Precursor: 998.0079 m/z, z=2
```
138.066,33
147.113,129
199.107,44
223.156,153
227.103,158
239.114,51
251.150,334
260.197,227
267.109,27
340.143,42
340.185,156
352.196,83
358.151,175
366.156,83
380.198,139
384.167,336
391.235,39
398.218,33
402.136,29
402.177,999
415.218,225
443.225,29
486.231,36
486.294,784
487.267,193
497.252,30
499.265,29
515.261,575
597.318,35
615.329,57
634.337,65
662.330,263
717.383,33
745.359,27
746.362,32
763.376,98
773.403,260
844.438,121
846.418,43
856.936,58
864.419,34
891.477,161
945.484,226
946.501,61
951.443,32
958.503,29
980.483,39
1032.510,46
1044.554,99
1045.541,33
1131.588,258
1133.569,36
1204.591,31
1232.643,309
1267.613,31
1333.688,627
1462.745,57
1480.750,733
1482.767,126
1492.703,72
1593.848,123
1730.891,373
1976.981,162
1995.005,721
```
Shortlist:
  YTHLFTTSVTAGTEPELK, 99%
Elemental formula: C90H139N21O30
Monoisotopic mass: 1993.9997 Da
Explained intensity: 85%
Source protein: Tight junction protein ZO-1 (NEMVEDRAFT_v1g242549, A7S398)
Order not fixed by the main ion series: Y1-T2, G12-T13, P15-E16
Annotated peaks: 147.11 -> y1; 260.20 -> y2; 486.29 -> y4; 615.33 -> y5; 773.40 -> y7; 844.44 -> y8; 945.48 -> y9; 1044.55 -> y10; 1131.59 -> y11; 1232.64 -> y12; 1333.69 -> y13; 1480.75 -> y14; 1593.85 -> y15; 1730.89 -> y16; 402.18 -> b3; 515.26 -> b4; 662.33 -> b5; 763.38 -> b6; 864.42 -> b7; 597.32 -> y5-H2O; 1462.75 -> y14-H2O; 856.94 -> y16-H2O²⁺; 384.17 -> b3-H2O; 497.25 -> b4-H2O; 745.36 -> b6-H2O; 846.42 -> b7-H2O; 1032.51 -> b9-H2O; 1133.57 -> b10-H2O; 1204.59 -> b11-H2O; 746.36 -> b14-H2O²⁺; 487.27 -> a4; 634.34 -> a5; 1995.01 -> prec; 199.11 -> internal EP-CO; 223.16 -> internal HL-CO; 227.10 -> internal EP; 239.11 -> internal TH; 251.15 -> internal HL; 340.19 -> internal PEL; 352.20 -> internal THL; 398.22 -> internal HLF; 499.27 -> internal THLF

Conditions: Sample species: Nematostella vectensis. enzyme=trypsin. MS instrument: Q Exactive. Where isotope peaks gave a fragment's charge, it was converted to its singly charged m/z.